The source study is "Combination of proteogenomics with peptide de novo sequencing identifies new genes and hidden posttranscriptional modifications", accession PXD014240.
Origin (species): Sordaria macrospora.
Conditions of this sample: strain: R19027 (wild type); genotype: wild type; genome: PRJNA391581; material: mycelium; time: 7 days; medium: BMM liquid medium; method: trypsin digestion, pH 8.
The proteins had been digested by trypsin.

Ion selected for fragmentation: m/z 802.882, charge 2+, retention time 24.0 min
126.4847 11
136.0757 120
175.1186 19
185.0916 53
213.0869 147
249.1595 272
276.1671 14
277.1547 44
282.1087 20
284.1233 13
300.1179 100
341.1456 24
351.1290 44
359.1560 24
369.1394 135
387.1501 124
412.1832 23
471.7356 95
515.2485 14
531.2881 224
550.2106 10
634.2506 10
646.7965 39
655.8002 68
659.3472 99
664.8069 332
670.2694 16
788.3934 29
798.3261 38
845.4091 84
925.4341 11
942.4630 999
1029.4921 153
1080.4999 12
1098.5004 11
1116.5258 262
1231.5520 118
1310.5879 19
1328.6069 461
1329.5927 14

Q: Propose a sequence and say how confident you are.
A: YIPDSSPGEQPSATR, secure, 99%

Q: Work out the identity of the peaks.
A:
ion	m/z
immonium Y	136.0757
y1	175.1186
int SP	185.0916
int PD	213.0869
a2	249.1595
y2	276.1671
b2	277.1547
int PDS-H2O	282.1087
int PGE	284.1233
int PDS	300.1179
int PDSS	387.1501
int PGEQ	412.1832
y9 2+	471.7356
y10 2+	515.2485
y5	531.2881
y13-H2O 2+	655.8002
y6	659.3472
y13 2+	664.8069
y7	788.3934
y8	845.4091
y9-NH3	925.4341
y9	942.4630
y10	1029.4921
y11	1116.5258
y12	1231.5520
y13-H2O	1310.5879
y13	1328.6069
b13	1329.5927

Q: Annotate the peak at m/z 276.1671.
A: The identity of the m/z 276.1671 peak is y2: the last 2 residues (TR), charge 1+.

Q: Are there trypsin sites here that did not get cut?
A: The peptide contains none.

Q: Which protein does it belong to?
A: NADH dehydrogenase [ubiquinone] 1 alpha subcomplex subunit (SMACR_06690, A0A8S8ZJU2), residues 119 to 133.

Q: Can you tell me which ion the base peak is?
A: The signal at m/z 942.4630 corresponds to y9, namely the last 9 residues (PGEQPSATR), charge 1+.